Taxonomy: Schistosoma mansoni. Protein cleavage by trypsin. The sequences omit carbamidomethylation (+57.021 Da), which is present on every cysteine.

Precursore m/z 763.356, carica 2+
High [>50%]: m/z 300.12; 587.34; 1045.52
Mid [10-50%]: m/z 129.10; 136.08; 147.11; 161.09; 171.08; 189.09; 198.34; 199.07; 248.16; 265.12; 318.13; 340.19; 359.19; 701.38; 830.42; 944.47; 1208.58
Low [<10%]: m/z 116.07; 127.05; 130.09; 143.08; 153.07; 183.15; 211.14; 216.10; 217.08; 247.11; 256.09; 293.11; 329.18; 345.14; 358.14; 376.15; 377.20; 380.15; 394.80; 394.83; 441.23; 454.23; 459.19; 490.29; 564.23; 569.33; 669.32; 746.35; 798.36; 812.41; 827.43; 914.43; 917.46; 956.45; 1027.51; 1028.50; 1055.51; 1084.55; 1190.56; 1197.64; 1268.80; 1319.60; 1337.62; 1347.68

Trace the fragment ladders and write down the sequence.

The precursor has m/z 763.356 and charge 2+, which gives a neutral mass of 1524.697 Da.

y series, read from the C-terminus, starting from water plus a proton (19.018):
y1 147.11: +128.09 = K
y2 248.16: +101.05 = T
y3 377.20: +129.04 = E
y4 490.29: +113.09 = L/I
y5 587.34: +97.05 = P
y6 701.38: +114.04 = N
y7 830.42: +129.04 = E
y8 944.47: +114.05 = N
y9 1045.52: +101.05 = T
y10 1208.58: +163.06 = Y
y11 1337.62: +129.04 = E
Mass difference, last y ion to MH+: 188.08 = tentatively S + T, order unknown

b-ion ladder, read starting at the N-terminus, from a single proton (1.007):
b2 189.09: +188.08 = tentatively S + T, order unknown
b3 318.13: +129.04 = E

So far the sequence reads [gap 188.08]EYTNENPLETK, with masses in place of the unread parts. L stands for leucine or isoleucine, which have the same mass.

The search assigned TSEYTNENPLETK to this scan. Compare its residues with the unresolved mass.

188.08 Da is TS, whose residues add up to 188.080.
Peptide mass: 1524.694 Da (calculated).

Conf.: 0.99
Peak annotations:
147.11 → y1+
248.16 → y2+
377.20 → y3+
490.29 → y4+
587.34 → y5+
701.38 → y6+
830.42 → y7+
944.47 → y8+
1045.52 → y9+
1208.58 → y10+
1337.62 → y11+
669.32 → y11++
189.09 → b2+
318.13 → b3+
129.10 → y1-H2O+
130.09 → y1-NH3+
359.19 → y3-H2O+
569.33 → y5-H2O+
812.41 → y7-H2O+
1027.51 → y9-H2O+
1028.50 → y9-NH3+
1190.56 → y10-H2O+
1319.60 → y11-H2O+
171.08 → b2-H2O+
300.12 → b3-H2O+
564.23 → b5-H2O+
161.09 → a2+
183.15 → int PL-CO
199.07 → int SE-H2O
211.14 → int PL
216.10 → int TN
217.08 → int SE
247.11 → int YT-H2O
265.12 → int YT
293.11 → int EY
340.19 → int PLE
345.14 → int TNE
380.15 → int SEY
441.23 → int PLET
454.23 → int ENPL
459.19 → int TNEN
136.08 → imm(Y)